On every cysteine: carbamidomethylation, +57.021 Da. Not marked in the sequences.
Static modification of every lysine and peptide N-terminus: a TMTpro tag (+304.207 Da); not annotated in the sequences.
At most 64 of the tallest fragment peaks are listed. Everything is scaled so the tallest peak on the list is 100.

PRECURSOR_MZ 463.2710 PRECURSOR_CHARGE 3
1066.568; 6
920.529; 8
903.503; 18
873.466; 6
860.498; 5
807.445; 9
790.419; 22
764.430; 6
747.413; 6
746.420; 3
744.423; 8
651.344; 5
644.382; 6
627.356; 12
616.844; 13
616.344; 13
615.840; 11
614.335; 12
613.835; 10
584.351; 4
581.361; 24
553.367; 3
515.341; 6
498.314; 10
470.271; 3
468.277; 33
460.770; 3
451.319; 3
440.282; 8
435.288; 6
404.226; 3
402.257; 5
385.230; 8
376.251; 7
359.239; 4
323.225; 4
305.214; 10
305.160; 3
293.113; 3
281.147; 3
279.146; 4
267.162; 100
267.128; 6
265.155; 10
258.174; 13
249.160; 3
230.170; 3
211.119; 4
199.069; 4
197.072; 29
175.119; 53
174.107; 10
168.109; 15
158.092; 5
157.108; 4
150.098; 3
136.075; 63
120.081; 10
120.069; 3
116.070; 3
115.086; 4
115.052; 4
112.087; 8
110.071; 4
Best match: YLYEIARR (prob. 0.99)
Modified residues: only the fixed ones
Molecular formula: C58[13C]7H103N15[15N]2O16
Monoisotopic mass: 1386.7944 Da
Mass error: -2.3 ppm
Observed mass: 1386.791 Da
Peak identities: 175.119 -> y1, 402.257 -> y3, 515.341 -> y4, 258.174 -> y4++, 644.382 -> y5, 807.445 -> y6, 404.226 -> y6++, 920.529 -> y7, 460.770 -> y7++, 468.277 -> b1, 581.361 -> b2, 744.423 -> b3, 873.466 -> b4, 157.108 -> y1-H2O, 158.092 -> y1-NH3, 385.230 -> y3-NH3, 498.314 -> y4-NH3, 627.356 -> y5-NH3, 790.419 -> y6-NH3, 903.503 -> y7-NH3, 440.282 -> a1, 553.367 -> a2, 293.113 -> YE internal, 470.271 -> EIAR internal, 112.087 -> R-NH3 immonium, 136.075 -> Y immonium, 305.214 -> tag ion

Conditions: Organism: Homo sapiens. Proteolysis was carried out with trypsin. For these measurements the instrument was Orbitrap Exploris 480 and fragmentation was done by HCD.